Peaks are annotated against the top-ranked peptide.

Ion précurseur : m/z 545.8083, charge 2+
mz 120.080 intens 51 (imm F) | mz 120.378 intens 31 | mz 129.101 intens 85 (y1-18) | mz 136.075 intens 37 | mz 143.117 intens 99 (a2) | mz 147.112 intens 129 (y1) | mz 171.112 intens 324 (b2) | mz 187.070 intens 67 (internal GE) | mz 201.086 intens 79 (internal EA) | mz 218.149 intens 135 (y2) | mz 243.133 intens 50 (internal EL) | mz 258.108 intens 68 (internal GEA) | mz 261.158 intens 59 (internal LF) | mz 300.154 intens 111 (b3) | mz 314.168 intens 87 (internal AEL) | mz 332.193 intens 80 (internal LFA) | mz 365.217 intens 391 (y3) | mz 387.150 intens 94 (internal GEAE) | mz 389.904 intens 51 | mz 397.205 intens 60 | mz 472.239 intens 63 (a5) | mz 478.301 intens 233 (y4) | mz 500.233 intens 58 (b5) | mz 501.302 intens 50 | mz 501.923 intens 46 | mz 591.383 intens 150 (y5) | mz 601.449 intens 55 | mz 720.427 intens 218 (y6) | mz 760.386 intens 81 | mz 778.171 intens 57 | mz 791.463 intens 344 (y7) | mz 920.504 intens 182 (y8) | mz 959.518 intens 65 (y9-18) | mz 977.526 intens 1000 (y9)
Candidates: {"IGEAELLFAK": "99%"}
Modified residues: none | Precursor mass error: -4.5 ppm | Share of listed intensity explained: 90% | Protein match: Methionine--tRNA ligase (metG, A5FLM7) | Protein positions: 563-572 | Species: Flavobacterium johnsoniae | Precursor neutral mass: 1089.602 Da | Order not shown by the fragments: none

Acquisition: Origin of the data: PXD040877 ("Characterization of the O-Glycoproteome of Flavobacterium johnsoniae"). organism=Flavobacterium johnsoniae UW101. Experimental condition: strain: UW101; material: soluble fraction; extract: SDS-PAGE gel bands, trypsin digest. The digest was prepared with trypsin. What were the spectra measured on? Orbitrap Fusion Lumos.